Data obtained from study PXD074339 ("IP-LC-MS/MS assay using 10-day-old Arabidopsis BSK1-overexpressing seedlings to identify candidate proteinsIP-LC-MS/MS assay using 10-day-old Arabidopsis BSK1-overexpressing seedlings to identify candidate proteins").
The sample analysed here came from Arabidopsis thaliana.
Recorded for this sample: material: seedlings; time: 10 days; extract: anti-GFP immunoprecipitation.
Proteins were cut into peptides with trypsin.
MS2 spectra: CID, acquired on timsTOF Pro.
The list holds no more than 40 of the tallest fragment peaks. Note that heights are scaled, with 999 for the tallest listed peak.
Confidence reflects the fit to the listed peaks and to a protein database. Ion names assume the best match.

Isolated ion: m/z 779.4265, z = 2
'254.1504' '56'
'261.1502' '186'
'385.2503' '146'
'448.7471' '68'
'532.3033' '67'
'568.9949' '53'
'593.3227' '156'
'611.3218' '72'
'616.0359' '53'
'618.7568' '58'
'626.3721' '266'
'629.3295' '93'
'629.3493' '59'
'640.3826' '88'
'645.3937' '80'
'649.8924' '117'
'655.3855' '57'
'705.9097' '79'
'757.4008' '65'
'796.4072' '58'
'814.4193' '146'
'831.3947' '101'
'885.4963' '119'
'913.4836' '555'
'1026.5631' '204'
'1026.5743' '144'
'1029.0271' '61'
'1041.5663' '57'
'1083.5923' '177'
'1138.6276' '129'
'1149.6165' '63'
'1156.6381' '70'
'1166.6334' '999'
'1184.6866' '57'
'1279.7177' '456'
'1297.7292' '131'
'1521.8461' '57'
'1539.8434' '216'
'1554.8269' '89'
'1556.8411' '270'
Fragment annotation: y2 261.1502, int IGTI 385.2503, y5 532.3033, b6-H2O 611.3218, b6 629.3295, y6 645.3937, b15²⁺ 705.9097, b8 757.4008, b9-H2O 796.4072, b9 814.4193, b10 913.4836, b11 1026.5631, b12 1083.5923, b13-H2O 1166.6334, b14-H2O 1279.7177, b14 1297.7292
Top hit: EGGK(+57.02)TVGAGVIGTILE
How sure: outside chance, 20%
Competing matches: E(+57.02)GGKTVGAGVIGTILE (outside chance, 5%); (+57.02)-EGGKTVGAGVIGTILE (outside chance, 5%)
The site of the modification is ambiguous.
Observed mass: 1556.838 Da